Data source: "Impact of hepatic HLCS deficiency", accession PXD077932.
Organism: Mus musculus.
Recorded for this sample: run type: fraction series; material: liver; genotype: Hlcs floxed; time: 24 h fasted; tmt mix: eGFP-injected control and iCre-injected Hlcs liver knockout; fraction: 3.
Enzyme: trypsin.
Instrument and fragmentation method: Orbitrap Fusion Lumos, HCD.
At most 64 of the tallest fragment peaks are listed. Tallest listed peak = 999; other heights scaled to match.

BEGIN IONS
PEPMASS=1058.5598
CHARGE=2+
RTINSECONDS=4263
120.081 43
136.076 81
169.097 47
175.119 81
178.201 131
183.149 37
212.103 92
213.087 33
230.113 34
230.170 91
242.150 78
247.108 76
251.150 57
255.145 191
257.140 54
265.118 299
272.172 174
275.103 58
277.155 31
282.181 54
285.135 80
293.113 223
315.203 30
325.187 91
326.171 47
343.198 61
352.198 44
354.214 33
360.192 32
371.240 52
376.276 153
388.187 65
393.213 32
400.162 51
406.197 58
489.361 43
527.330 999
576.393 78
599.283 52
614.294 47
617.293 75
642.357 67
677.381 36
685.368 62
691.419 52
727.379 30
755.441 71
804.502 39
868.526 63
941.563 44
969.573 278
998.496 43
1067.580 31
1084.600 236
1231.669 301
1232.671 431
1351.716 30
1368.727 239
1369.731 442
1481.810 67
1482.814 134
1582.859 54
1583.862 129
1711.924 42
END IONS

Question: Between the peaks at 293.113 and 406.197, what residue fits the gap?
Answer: That is a gap of 113.084, so it matches leucine or isoleucine (L/I) (residue mass 113.084).

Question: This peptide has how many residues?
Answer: 18 residues.

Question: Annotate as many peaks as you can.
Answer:
120.081: imm F
136.076: imm Y
175.119: y1
212.103: internal QT-H2O
230.113: internal QT
242.150: internal LQ
251.150: internal LH
255.145: y2-NH3
257.140: internal HF-CO
265.118: a2
272.172: y2
275.103: b2-H2O
277.155: internal YL
285.135: internal HF
293.113: b2
325.187: internal LQT-H2O
343.198: internal LQT
352.198: internal TLH
354.214: y3-NH3
371.240: y3
388.187: b3-H2O
400.162: internal HFD
406.197: b3
527.330: y5
617.293: b5-H2O
642.357: y6
755.441: y7
868.526: y8
969.573: y9
1067.580: y10-NH3
1084.600: y10
1231.669: y11
1232.671: y11 M+1
1368.727: y12
1481.810: y13
1582.859: y14

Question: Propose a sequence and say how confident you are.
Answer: EYLQTLHFDTLLDGVVPR (confidence 99%)

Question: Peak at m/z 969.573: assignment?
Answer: m/z 969.573 represents y9, namely the last 9 residues (TLLDGVVPR), charge 1+.

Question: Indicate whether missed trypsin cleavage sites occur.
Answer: None.

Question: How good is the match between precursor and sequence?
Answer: The computed m/z is 1058.5573; the error is therefore +2.4 ppm.

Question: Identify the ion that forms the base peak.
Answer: Assignment for m/z 527.330: y5, i.e. the last 5 residues (GVVPR), charge 1+.